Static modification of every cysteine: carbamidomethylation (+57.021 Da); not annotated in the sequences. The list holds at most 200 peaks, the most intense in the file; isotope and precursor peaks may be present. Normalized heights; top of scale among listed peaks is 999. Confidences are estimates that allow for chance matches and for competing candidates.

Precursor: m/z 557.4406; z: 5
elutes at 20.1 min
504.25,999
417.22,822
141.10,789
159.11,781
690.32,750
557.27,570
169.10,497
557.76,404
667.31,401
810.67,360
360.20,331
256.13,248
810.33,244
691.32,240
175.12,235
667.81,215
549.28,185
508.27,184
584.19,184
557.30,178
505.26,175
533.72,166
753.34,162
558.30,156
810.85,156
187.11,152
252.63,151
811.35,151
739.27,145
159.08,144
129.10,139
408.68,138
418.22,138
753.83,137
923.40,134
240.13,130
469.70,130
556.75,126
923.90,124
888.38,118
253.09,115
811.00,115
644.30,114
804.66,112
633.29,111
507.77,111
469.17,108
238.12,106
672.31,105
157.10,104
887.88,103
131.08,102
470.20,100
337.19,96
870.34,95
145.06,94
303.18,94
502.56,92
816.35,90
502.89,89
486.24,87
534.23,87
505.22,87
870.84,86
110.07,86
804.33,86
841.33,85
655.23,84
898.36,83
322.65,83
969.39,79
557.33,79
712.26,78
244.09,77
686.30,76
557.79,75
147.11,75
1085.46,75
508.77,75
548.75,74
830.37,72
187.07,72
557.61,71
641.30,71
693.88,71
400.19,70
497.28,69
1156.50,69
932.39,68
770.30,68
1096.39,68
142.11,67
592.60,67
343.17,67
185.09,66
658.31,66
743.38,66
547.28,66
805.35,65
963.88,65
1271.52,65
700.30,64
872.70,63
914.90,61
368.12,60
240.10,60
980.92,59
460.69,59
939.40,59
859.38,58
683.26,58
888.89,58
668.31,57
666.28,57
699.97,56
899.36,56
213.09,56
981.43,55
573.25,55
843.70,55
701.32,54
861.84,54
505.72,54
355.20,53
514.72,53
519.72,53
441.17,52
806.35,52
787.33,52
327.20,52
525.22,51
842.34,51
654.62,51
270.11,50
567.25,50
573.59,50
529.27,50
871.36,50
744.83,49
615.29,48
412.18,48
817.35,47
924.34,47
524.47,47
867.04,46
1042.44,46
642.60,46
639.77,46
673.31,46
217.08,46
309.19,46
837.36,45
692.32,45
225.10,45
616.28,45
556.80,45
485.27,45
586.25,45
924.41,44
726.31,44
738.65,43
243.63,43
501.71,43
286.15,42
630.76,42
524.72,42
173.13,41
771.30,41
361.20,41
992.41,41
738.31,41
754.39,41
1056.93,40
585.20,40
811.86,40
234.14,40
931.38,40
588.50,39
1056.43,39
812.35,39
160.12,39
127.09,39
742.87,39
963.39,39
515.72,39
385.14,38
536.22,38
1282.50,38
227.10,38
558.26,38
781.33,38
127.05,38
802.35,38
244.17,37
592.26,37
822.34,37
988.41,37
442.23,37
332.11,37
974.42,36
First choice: PASVSEN[Deamidated]HDAGPDGDKRDEDGESGGQR
Confidence in the match: firm
Mods: deamidation on N7
Calculated monoisotopic mass: 2782.1662 Da
Precursor error: +0.1 ppm
Backbone bonds with an ion: 21 of 26
Precursor neutral mass: 2782.167 Da
Order not shown by the fragments: P1-A2, G14-D15, K16-E19
Interpreted peaks: 175.12 -> y1, 303.18 -> y2, 360.20 -> y3, 417.22 -> y4, 504.25 -> y5, 252.63 -> y5(2+), 633.29 -> y6, 690.32 -> y7, 805.35 -> y8, 667.31 -> y12(2+), 753.34 -> y14(2+), 502.56 -> y14(3+), 810.85 -> y15(2+), 859.38 -> y16(2+), 573.25 -> y16(3+), 887.88 -> y17(2+), 592.26 -> y17(3+), 923.40 -> y18(2+), 980.92 -> y19(2+), 699.97 -> y20(3+), 738.31 -> y21(3+), 781.33 -> y22(3+), 810.33 -> y23(3+), 169.10 -> b2, 256.13 -> b3, 355.20 -> b4, 442.23 -> b5, 686.30 -> b7, 412.18 -> b8(2+), 469.70 -> b9(2+), 505.22 -> b10(2+), 533.72 -> b11(2+), 639.77 -> b13(2+), 286.15 -> y2-NH3, 343.17 -> y3-NH3, 400.19 -> y4-NH3, 486.24 -> y5-H2O, 243.63 -> y5-H2O(2+), 615.29 -> y6-H2O, 672.31 -> y7-H2O, 787.33 -> y8-H2O, 658.31 -> y12-H2O(2+), 744.83 -> y14-NH3(2+), 238.12 -> b3-H2O, 337.19 -> b4-H2O, 460.69 -> b9-H2O(2+), 524.72 -> b11-H2O(2+), 630.76 -> b13-H2O(2+), 141.10 -> a2, 327.20 -> a4, 127.05 -> int. SG-H2O, 131.08 -> int. AS-CO, 145.06 -> int. SG, 159.08 -> int. AS, 159.11 -> int. SV-CO, 185.09 -> int. PD-CO, 187.07 -> int. DA, 187.11 -> int. SV, 213.09 -> int. PD, 217.08 -> int. SE, 225.10 -> int. N[Deamidated]H-CO, 244.09 -> int. DAG, 253.09 -> int. N[Deamidated]H, 270.11 -> int. GPD, 332.11 -> int. SEN[Deamidated], 368.12 -> int. N[Deamidated]HD, 385.14 -> int. PDGD, 469.17 -> int. SEN[Deamidated]H, 529.27 -> int. KRDE, 110.07 -> immonium H, 142.11 -> a2 13C, 160.12 -> int. SV-CO 13C, 361.20 -> y3 13C, 418.22 -> y4 13C, 470.20 -> b9(2+) 13C, 502.89 -> y14(3+) 13C, 505.26 -> y5 13C, 505.72 -> b10(2+) 13C, 525.22 -> b11-H2O(2+) 13C, 534.23 -> b11(2+) 13C, 573.59 -> y16(3+) 13C, 592.60 -> y17(3+) 13C, 667.81 -> y12(2+) 13C, 668.31 -> y12(2+) 13C2, 673.31 -> y7-H2O 13C, 691.32 -> y7 13C, 692.32 -> y7 13C2, 700.30 -> y20(3+) 13C, 738.65 -> y21(3+) 13C, 753.83 -> y14(2+) 13C, 806.35 -> y8 13C, 810.67 -> y23(3+) 13C, 811.00 -> y23(3+) 13C2, 811.35 -> y15(2+) 13C, 888.38 -> y17(2+) 13C, 888.89 -> y17(2+) 13C2, 923.90 -> y18(2+) 13C, 924.41 -> y18(2+) 13C2, 981.43 -> y19(2+) 13C

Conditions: The sample originates from Homo sapiens. Sample details: clinical group: histologically normal; time: adult; material: frontal cortex; extract: basic reversed-phase peptide fractionation; method: basic reversed-phase fractionation, LTQ Orbitrap Elite; fraction: 08. The protein sample was treated with trypsin for digestion. Ions fragmented via HCD.